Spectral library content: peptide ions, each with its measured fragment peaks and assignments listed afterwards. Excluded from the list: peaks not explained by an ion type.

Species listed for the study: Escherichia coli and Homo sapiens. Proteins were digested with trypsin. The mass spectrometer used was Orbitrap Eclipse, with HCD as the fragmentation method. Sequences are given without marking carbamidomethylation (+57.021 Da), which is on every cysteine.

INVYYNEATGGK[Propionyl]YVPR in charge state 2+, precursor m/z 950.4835
228.134  999 (b2); 1410.701  785 (y12); 1247.638  761 (y11); 1004.552  565 (y9); 272.172  530 (y2); 327.203  496 (b3); 933.516  457 (y8); 832.468  426 (y7); 1573.763  410 (y13); 1133.595  366 (y10)
136.075  183 (imm(Y)); 371.240  133 (y3); 377.182  132 (NVY internal); 534.304  120 (y4); 175.119  110 (y1); 775.446  107 (y6); 211.108  94 (b2-NH3); 1672.830  92 (y14); 214.119  86 (NV internal); 1230.615  77 (y11-NH3)
462.271  70 (a4); 299.139  68 (YY-CO internal); 1393.679  68 (y12-NH3); 490.267  65 (b4); 235.144  61 (VY-CO internal); 200.139  60 (a2); 255.145  58 (y2-NH3); 327.134  58 (YY internal); 186.123  57 (NV-CO internal); 407.156  56 (YNE internal)
244.093  56 (NE internal); 1229.626  54 (y11-H2O); 1115.585  52 (y10-H2O); 540.246  49 (NVYY internal); 263.139  48 (VY internal); 441.177  45 (YYN internal); 278.114  44 (YN internal); 1556.740  44 (y13-NH3); 315.130  42 (NEA internal); 896.416  40 (b7)
718.425  39 (y5); 1392.688  36 (y12-H2O); 570.219  34 (YYNE internal); 299.172  31 (GGK[Propionyl] internal); 400.220  30 (TGGK[Propionyl] internal); 750.345  27 (b6-NH3)
Estimated confidence: probable, 90%

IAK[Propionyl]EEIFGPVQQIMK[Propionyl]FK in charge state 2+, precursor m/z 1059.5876
1231.688  999 (y10); 1378.756  797 (y11); 369.250  731 (b3); 1174.667  471 (y9); 627.336  406 (b5); 609.342  395 (y4); 443.214  391 (K[Propionyl]EE internal); 314.171  322 (K[Propionyl]E internal); 256.166  296 (AK[Propionyl] internal); 478.303  270 (y3)
1492.843  239 (y12 iso1); 514.252  226 (AK[Propionyl]EE internal); 385.209  223 (AK[Propionyl]E internal); 498.293  214 (b4); 1491.842  211 (y12); 722.426  204 (y5); 294.181  199 (y2); 1621.887  170 (y13 iso1); 157.133  159 (a2); 978.545  154 (y7)
1620.883  146 (y13); 740.420  140 (b6); 1750.928  134 (y14 iso1); 372.177  128 (EEI internal); 556.299  127 (K[Propionyl]EEI internal); 850.487  111 (y6); 599.341  98 (a5); 325.187  98 (PVQ internal); 1749.918  95 (y14); 453.246  87 (PVQQ internal)
296.161  85 (K[Propionyl]E-H2O internal); 425.203  82 (K[Propionyl]EE-H2O internal); 566.331  79 (PVQQI internal); 286.176  76 (K[Propionyl]E-CO internal); 316.169  72 (MK[Propionyl] internal); 887.488  71 (b7); 259.093  71 (EE internal); 961.518  69 (y7-NH3); 354.166  68 (EEI-H2O internal); 185.128  62 (b2)
429.253  59 (IMK[Propionyl] internal); 833.459  57 (y6-NH3); 944.508  55 (b8); 129.102  53 (y1-H2O); 147.113  52 (y1)
Estimated confidence: probable, 90%